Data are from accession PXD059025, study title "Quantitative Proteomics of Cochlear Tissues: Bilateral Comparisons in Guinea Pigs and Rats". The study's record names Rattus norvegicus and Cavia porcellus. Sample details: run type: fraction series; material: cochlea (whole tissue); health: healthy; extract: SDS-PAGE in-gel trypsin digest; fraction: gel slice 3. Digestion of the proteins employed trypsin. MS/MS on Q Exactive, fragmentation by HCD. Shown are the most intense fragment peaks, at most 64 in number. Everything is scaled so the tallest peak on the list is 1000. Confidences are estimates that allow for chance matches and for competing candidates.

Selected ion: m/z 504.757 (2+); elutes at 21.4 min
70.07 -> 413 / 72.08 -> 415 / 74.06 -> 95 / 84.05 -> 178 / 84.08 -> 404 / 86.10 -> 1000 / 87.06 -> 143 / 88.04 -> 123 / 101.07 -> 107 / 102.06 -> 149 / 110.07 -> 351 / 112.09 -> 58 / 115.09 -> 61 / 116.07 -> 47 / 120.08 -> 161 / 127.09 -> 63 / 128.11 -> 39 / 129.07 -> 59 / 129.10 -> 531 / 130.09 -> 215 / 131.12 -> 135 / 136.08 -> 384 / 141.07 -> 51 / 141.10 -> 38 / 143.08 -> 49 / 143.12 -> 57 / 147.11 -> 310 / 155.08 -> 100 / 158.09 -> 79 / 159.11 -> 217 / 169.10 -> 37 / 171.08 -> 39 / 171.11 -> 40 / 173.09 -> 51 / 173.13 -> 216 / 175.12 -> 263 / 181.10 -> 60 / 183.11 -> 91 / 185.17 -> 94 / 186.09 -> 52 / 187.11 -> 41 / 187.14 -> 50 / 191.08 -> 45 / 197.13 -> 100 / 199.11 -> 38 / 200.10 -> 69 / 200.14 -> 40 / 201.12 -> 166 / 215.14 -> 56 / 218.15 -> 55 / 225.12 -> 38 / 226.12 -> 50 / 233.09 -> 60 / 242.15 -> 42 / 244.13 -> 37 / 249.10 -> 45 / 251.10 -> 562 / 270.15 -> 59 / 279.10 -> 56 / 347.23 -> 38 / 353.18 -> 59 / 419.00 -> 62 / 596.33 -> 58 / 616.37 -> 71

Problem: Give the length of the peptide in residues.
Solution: 9 residues long.

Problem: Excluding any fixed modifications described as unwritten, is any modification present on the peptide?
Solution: Negative.

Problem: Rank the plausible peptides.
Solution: DYNPTATVK [0.95]

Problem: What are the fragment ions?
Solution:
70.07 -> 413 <P immonium> / 72.08 -> 415 <V immonium> / 74.06 -> 95 <T immonium> / 84.05 -> 178 <?> / 84.08 -> 404 <K-NH3 immonium> / 86.10 -> 1000 <?> / 87.06 -> 143 <N immonium> / 88.04 -> 123 <a1> / 101.07 -> 107 <?> / 102.06 -> 149 <?> / 110.07 -> 351 <?> / 112.09 -> 58 <?> / 115.09 -> 61 <?> / 116.07 -> 47 <?> / 120.08 -> 161 <?> / 127.09 -> 63 <?> / 128.11 -> 39 <?> / 129.07 -> 59 <?> / 129.10 -> 531 <y1-H2O> / 130.09 -> 215 <y1-NH3> / 131.12 -> 135 <?> / 136.08 -> 384 <Y immonium> / 141.07 -> 51 <?> / 141.10 -> 38 <?> / 143.08 -> 49 <?> / 143.12 -> 57 <?> / 147.11 -> 310 <y1> / 155.08 -> 100 <?> / 158.09 -> 79 <?> / 159.11 -> 217 <?> / 169.10 -> 37 <?> / 171.08 -> 39 <?> / 171.11 -> 40 <?> / 173.09 -> 51 <?> / 173.13 -> 216 <?> / 175.12 -> 263 <?> / 181.10 -> 60 <?> / 183.11 -> 91 <?> / 185.17 -> 94 <?> / 186.09 -> 52 <?> / 187.11 -> 41 <?> / 187.14 -> 50 <?> / 191.08 -> 45 <?> / 197.13 -> 100 <?> / 199.11 -> 38 <?> / 200.10 -> 69 <?> / 200.14 -> 40 <?> / 201.12 -> 166 <y4-NH3++> / 215.14 -> 56 <?> / 218.15 -> 55 <?> / 225.12 -> 38 <?> / 226.12 -> 50 <?> / 233.09 -> 60 <?> / 242.15 -> 42 <?> / 244.13 -> 37 <?> / 249.10 -> 45 <?> / 251.10 -> 562 <a2> / 270.15 -> 59 <int PTA> / 279.10 -> 56 <b2> / 347.23 -> 38 <y3> / 353.18 -> 59 <?> / 419.00 -> 62 <?> / 596.33 -> 58 <?> / 616.37 -> 71 <y6>

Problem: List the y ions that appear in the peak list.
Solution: y1, y3 and y6.

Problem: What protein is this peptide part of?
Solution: hexokinase (HK1, H0V6T6, Cavia porcellus), residues 49 to 57.